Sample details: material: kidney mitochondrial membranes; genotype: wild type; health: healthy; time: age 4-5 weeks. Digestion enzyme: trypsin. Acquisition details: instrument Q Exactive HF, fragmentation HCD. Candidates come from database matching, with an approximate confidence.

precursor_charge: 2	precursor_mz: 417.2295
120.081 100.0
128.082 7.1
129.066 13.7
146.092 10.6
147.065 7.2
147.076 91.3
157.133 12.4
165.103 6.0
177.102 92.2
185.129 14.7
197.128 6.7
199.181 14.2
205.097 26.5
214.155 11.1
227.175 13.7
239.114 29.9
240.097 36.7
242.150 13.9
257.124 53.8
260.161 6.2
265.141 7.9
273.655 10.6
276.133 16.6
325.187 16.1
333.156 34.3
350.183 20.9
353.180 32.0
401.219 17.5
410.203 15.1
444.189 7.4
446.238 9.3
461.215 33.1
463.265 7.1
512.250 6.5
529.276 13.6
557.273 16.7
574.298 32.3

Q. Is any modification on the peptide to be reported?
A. No modifications to list.

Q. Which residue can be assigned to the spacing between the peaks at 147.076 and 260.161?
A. That is a gap of 113.085, so it matches leucine or isoleucine (L/I) (residue mass 113.084).

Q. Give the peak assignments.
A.
147.076 → y2+ +AG
260.161 → y3+ +L
205.097 → b2+ +GF
333.156 → b3+ +Q
461.215 → b4+ +Q
574.298 → b5+ +I
129.066 → y2-H2O+
242.150 → y3-H2O+
444.189 → b4-NH3+
557.273 → b5-NH3+
177.102 → a2+
157.133 → int LA-CO
185.129 → int LA
199.181 → int IL-CO
227.175 → int IL
257.124 → int QQ
276.133 → int FQ
120.081 → immonium F

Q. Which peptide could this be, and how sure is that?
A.
1) GFQQILAG: near certain

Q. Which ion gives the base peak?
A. It is immonium F at m/z 120.081: the immonium ion of phenylalanine.

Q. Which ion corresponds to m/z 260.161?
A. That peak, m/z 260.161, is y3+: the last 3 residues (LAG), charge 1+.